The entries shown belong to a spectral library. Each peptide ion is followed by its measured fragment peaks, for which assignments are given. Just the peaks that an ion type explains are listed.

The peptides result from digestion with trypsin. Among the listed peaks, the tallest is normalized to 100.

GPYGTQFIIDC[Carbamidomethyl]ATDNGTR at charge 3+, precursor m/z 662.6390
120.081:100 = imm. F
136.076:90 = imm. Y
447.230:87 = y4+
734.339:84 = y7+
1009.398:82 = y9+
562.256:74 = y5+
175.119:55 = y1+
894.370:53 = y8+
864.421:46 = b8+
733.325:39 = b7-H2O+
751.338:37 = b7+
846.412:28 = b8-H2O+
1122.474:23 = y10+
333.188:22 = y3+
133.043:21 = imm. C(cam)
155.081:20 = b2+
604.271:19 = b6+
127.087:16 = a2+
586.263:15 = b6-H2O+
716.323:15 = y7-H2O+
1104.472:14 = y10-H2O+
101.071:14 = imm. Q
430.204:13 = y4-NH3+
318.144:12 = b3+
458.202:12 = b5-H2O+
876.355:11 = y8-H2O+
Est. probability: 0.99